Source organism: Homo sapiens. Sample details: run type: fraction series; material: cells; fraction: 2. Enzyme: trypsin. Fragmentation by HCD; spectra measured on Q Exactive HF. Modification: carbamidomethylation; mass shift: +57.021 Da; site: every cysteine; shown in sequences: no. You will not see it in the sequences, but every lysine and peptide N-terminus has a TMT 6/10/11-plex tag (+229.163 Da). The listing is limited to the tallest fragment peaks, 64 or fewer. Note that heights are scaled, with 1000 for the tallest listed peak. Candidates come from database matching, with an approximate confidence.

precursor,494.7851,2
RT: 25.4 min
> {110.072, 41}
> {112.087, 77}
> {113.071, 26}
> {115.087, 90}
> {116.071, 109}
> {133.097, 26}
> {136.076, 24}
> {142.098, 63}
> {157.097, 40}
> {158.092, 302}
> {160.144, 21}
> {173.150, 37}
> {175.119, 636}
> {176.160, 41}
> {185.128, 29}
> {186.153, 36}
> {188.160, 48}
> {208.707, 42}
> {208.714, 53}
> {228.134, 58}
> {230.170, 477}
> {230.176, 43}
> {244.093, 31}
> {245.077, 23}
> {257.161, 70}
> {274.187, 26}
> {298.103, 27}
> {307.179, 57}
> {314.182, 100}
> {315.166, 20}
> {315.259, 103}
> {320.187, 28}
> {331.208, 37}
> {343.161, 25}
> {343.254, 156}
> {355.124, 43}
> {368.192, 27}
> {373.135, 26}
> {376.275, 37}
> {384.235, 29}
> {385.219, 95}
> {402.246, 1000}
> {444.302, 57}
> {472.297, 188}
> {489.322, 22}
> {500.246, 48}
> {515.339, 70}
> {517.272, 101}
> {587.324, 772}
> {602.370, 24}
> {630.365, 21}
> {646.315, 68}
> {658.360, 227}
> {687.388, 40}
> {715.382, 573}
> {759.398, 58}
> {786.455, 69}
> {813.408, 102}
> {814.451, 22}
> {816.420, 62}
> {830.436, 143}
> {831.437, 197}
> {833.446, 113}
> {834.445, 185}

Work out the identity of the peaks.
y1 +R 175.119 | y2 +V 274.187 | y3 +G 331.208 | y4 +A 402.246 | y5 +D 517.272 | y6 +E 646.315 | b1 +L 343.254 | b2 +E 472.297 | b3 +D 587.324 | b4 +A 658.360 | b5 +G 715.382 | b6 +V 814.451 | y1-NH3 158.092 | y2-NH3 257.161 | y3-NH3 314.182 | y4-H2O 384.235 | y4-NH3 385.219 | y5-NH3 500.246 | a1 315.259 | a2 444.302 | a4 630.365 | a5 687.388 | a6 786.455 | internal GV 157.097 | internal AGV 228.134 | internal DAG 244.093 | internal ED 245.077 | internal DAGV 343.161 | internal EDAG 373.135 | R-NH3 immonium 112.087 | intact tag 230.170

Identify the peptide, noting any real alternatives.
LEDAGVR
Confidence: 0.99
Not ruled out: none close